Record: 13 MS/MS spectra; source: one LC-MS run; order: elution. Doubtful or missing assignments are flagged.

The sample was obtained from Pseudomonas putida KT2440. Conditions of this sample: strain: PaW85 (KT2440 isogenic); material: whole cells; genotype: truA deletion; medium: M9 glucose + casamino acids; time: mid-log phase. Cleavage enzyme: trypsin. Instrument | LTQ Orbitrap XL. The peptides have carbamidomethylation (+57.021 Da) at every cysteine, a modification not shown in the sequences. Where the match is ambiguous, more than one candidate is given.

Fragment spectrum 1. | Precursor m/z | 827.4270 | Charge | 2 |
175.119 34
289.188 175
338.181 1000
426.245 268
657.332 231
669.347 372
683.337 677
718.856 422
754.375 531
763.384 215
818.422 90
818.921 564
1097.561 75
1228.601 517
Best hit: RLTGNDQIAQMHAAK (0.90)
Annotated peaks:
683.337: b12++
818.921: precursor-NH3++
754.375: b14++
1228.601: b11+
718.856: b13++
426.245: y4+
657.332: b6+
289.188: y3+
818.422: precursor-H2O++
1097.561: b10+

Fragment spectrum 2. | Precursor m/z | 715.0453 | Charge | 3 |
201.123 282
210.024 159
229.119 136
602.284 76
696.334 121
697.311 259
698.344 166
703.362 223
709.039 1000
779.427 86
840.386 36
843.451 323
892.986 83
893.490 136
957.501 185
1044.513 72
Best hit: QTEVEQLEQKKVEQEAVK (0.60)
Annotated peaks:
709.039: precursor-H2O+++
843.451: y14++
201.123: int. EV-CO
697.311: b6-H2O+
703.362: y6+
957.501: y16++
229.119: int. EV
893.490: y15++ 13C
892.986: y15++

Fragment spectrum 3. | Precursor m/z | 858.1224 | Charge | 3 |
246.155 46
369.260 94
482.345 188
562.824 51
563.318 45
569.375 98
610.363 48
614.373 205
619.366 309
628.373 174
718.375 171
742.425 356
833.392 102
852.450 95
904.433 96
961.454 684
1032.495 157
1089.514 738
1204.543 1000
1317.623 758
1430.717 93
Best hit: RVILSKENTTIIDGAGADTEIEAR (0.99)
Annotated peaks:
1204.543: y12+
1317.623: y13+
1089.514: y11+
961.454: y9+
742.425: b13++
619.366: b11-H2O++
482.345: b4+
628.373: b11++
718.375: y6+
1032.495: y10+
833.392: y7+
569.375: b5+
904.433: y8+
852.450: precursor-NH3+++
369.260: b3+
1430.717: y14+
562.824: b10-H2O++
246.155: y2+
563.318: b10-NH3++

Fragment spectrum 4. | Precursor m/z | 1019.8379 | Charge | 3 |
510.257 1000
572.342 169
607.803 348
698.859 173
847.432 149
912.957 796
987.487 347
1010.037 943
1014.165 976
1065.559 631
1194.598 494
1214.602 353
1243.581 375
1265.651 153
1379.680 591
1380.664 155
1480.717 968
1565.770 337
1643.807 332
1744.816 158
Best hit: VTGSKVNGNEVEVTYTNAEGEQKITFDK (0.90)
Annotated peaks:
510.257: y4+
1014.165: precursor-NH3+++
1480.717: y13+
1065.559: y9+
1379.680: y12+
1194.598: y10+
1243.581: y22++
1214.602: b12+
607.803: b12++
1643.807: y14+
698.859: b14-H2O++
572.342: b6+
1744.816: y15+
1265.651: y11+

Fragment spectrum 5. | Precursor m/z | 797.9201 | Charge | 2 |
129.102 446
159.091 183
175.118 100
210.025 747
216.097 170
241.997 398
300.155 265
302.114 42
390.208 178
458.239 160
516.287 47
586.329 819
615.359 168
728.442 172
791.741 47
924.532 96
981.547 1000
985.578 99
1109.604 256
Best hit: LADWQGQPLPVSQR (0.99)
Annotated peaks:
981.547: y9+
586.329: y5+
300.155: b3+
1109.604: y10+
159.091: immonium W
390.208: y3+
216.097: int. SQ
175.118: y1+
924.532: y8+
302.114: int. DW

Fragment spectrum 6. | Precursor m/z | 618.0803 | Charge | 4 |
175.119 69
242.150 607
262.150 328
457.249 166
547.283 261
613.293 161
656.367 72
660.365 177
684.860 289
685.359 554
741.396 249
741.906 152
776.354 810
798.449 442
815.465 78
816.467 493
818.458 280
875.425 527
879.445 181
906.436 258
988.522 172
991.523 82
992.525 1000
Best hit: TKKGETVNNDAPILLVYEEAHK (0.90)
Annotated peaks:
776.354: y6+
875.425: y7+
684.860: b13++
741.396: b14++
613.293: y5+
656.367: y11++

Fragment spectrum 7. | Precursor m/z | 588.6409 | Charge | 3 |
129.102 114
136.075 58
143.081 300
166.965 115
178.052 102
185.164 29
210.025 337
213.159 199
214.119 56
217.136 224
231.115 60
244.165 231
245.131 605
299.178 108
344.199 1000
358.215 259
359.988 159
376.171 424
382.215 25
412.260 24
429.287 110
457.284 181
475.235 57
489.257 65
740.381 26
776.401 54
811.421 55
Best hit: AAAADIQAHLEQVAMPK (0.90)
Annotated peaks:
143.081: b2+
244.165: y2+
129.102: y1-H2O+
214.119: b3+
811.421: y15++
740.381: y13++

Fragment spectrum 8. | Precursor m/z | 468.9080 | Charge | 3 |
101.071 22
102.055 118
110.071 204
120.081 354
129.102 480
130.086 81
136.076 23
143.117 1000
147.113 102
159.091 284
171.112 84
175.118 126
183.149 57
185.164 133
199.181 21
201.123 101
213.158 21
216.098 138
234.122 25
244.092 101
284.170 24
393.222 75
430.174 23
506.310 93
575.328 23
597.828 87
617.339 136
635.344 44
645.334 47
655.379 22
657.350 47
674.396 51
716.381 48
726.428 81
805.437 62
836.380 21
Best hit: GINEWMVNWKK (0.99)
Annotated peaks:
143.117: a2+
129.102: y1-H2O+
159.091: immonium W
102.055: immonium E
147.113: y1+
171.112: b2+
130.086: y1-NH3+
805.437: y6+
674.396: y5+
575.328: y4+
430.174: int. NEW

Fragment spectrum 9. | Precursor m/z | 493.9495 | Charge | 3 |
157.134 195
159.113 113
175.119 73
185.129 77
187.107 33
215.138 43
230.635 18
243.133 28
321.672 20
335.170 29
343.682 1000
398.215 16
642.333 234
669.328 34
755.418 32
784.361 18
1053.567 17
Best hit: AILEGGALLPFGGHK (0.90)
Annotated peaks:
642.333: y6+
157.134: a2+
185.129: b2+
755.418: y7+
321.672: y6++
1053.567: y11+
398.215: y4+

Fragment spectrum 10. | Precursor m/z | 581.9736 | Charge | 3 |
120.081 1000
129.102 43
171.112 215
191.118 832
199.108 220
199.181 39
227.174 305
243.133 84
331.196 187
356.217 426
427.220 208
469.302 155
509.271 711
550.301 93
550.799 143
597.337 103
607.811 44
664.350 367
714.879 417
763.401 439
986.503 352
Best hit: AFPTIDLPDRTWPSK (0.99)
Annotated peaks:
120.081: immonium F
191.118: a2+
509.271: y13+++
763.401: y13++
714.879: y12++
664.350: y11++
986.503: y8+
199.108: int. PT
171.112: int. PT-CO
427.220: int. PTID
331.196: y3+
550.301: y9++
607.811: y10++
129.102: y1-H2O+

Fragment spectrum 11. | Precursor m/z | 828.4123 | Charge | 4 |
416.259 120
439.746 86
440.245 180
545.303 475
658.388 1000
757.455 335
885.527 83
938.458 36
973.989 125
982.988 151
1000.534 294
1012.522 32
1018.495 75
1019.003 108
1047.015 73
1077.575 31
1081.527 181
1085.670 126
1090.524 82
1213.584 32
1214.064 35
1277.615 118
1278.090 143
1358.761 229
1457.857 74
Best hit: EALDAQELVHSTRVDTQAAGSMDQVIEQIR (0.90)
Annotated peaks:
658.388: y5+
545.303: y4+
757.455: y6+
1000.534: y8+
1081.527: b21-H2O++
982.988: b18++
973.989: b18-H2O++
416.259: y3+
1277.615: b24++
1019.003: b19++ 13C
885.527: y7+
1090.524: b21++
1018.495: b19++
1047.015: b20++
938.458: b17-H2O++
1213.584: b23++

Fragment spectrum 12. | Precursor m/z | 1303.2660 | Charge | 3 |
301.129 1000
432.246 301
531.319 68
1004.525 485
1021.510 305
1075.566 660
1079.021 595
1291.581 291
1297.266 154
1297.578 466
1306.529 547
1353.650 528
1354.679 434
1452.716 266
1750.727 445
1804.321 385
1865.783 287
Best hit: YHGYDNEQEGVM(ox)DVVNGKADAFVYDAPYNVVAVDK (0.60)
Annotated peaks:
301.129: b2+
1075.566: y10+
1353.650: y12+
1004.525: y9+
1297.578: precursor-NH3+++
1804.321: y33++
1021.510: y19++
432.246: y4+
1452.716: y13+
1297.266: precursor-H2O+++
531.319: y5+

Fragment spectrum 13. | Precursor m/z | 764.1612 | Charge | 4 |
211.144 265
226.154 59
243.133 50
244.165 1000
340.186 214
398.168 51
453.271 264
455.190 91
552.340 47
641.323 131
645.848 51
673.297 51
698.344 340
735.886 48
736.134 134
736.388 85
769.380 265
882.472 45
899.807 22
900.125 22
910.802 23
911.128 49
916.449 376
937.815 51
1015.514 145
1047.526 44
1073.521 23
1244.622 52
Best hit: IPLELVDVADQLKDVDFKVFAGPANDPK (0.90)
Annotated peaks:
244.165: y2+
916.449: y9+
698.344: y7+
211.144: b2+
769.380: y8+
453.271: b4+
340.186: int. PLE
1015.514: y10+
736.134: y27++++ 13C
641.323: y6+
736.388: y27++++ 13C2
226.154: y2-H2O+
398.168: int. PAND
645.848: y12++
243.133: int. LE
735.886: y27++++
552.340: int. PLELV
882.472: b16++
910.802: y25+++